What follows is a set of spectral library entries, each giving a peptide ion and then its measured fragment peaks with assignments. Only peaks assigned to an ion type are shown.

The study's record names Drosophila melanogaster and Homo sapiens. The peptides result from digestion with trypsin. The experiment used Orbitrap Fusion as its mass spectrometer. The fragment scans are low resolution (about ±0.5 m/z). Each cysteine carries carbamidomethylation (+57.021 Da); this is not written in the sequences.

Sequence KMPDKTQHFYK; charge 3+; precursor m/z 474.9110
120.04 (6%) (immonium F)
129.06 (100%) (y1-H2O)
136.08 (15%) (immonium Y)
147.08 (18%) (y1)
310.12 (8%) (y2)
457.14 (9%) (y3)
472.22 (8%) (b4)
573.31 (11%) (y9-H2O^2)
582.28 (44%) (y9^2)
594.21 (9%) (y4)
647.83 (16%) (y10^2)
Confidence in the match: 0.99

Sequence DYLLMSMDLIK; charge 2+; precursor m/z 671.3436
129.07 (7%) (y1-H2O)
130.05 (7%) (y1-NH3)
136.08 (12%) (immonium Y)
147.09 (12%) (y1)
251.05 (100%) (a2)
260.19 (8%) (y2)
279.07 (86%) (b2)
373.22 (9%) (y3)
392.11 (46%) (b3)
393.09 (9%) (b3 M+1)
419.14 (5%) (y7^2)
488.29 (7%) (y4)
505.15 (7%) (b4)
619.25 (6%) (y5)
706.23 (32%) (y6)
707.32 (14%) (y6 M+1)
837.30 (52%) (y7)
838.30 (28%) (y7 M+1)
950.37 (42%) (y8)
951.35 (27%) (y8 M+1)
1063.48 (13%) (y9)
1064.50 (10%) (y9 M+1)
Confidence in the match: 0.99

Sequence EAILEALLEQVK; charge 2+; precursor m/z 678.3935
129.05 (12%) (y1-H2O)
147.07 (19%) (y1)
173.11 (25%) (a2)
182.99 (19%) (b2-H2O)
201.04 (95%) (b2)
246.14 (10%) (y2)
296.16 (18%) (b3-H2O)
314.09 (69%) (b3)
356.18 (17%) (y3-H2O)
374.18 (18%) (y3)
399.22 (9%) (a4)
409.19 (20%) (b4-H2O)
427.19 (21%) (b4)
503.23 (37%) (y4)
504.18 (10%) (y4 M+1)
538.18 (11%) (b5-H2O)
578.23 (10%) (y10^2)
609.22 (9%) (b6-H2O)
616.27 (52%) (y5)
627.23 (17%) (b6)
729.34 (44%) (y6)
730.33 (13%) (y6 M+1)
740.34 (10%) (b7)
800.35 (91%) (y7)
801.35 (30%) (y7 M+1)
929.38 (100%) (y8)
930.33 (40%) (y8 M+1)
1042.50 (78%) (y9)
1043.42 (30%) (y9 M+1)
1155.50 (15%) (y10)
1156.58 (8%) (y10 M+1)
Confidence in the match: 0.99

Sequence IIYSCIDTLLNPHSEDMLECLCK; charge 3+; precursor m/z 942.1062
136.03 (39%) (immonium Y)
147.08 (9%) (y1)
199.16 (100%) (a2)
227.13 (62%) (b2)
307.13 (18%) (y2)
390.17 (11%) (b3)
580.14 (16%) (y4)
711.29 (30%) (y11^2)
759.80 (30%) (y12^2)
822.26 (9%) (y6)
873.35 (21%) (y14^2)
929.67 (8%) (y15^2)
953.18 (12%) (y7)
980.53 (28%) (y16^2)
1037.99 (43%) (y17^2)
1094.45 (18%) (y18^2)
1174.50 (17%) (y19^2 or b10-H2O)
1218.12 (15%) (y20^2)
Confidence in the match: 0.99

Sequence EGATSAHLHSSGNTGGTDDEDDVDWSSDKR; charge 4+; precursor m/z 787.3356
159.12 (16%) (immonium W)
169.03 (18%) (b2-H2O)
175.08 (24%) (y1)
186.97 (20%) (b2)
303.15 (52%) (y2)
359.09 (13%) (b4)
447.31 (31%) (y7^2)
592.17 (41%) (y5)
636.20 (16%) (b7-H2O)
675.77 (17%) (b14^2)
767.35 (16%) (b8)
778.43 (100%) (y6)
779.31 (41%) (y6 M+1)
782.85 (35%) (parent-H2O^4)
893.19 (51%) (y7)
898.76 (22%) (y16^2 or b19^2)
949.38 (21%) (y17^2)
963.13 (30%) (b20^2)
992.32 (13%) (y8)
1020.39 (16%) (b21^2)
1078.46 (22%) (b11 or y20^2)
Confidence in the match: 0.99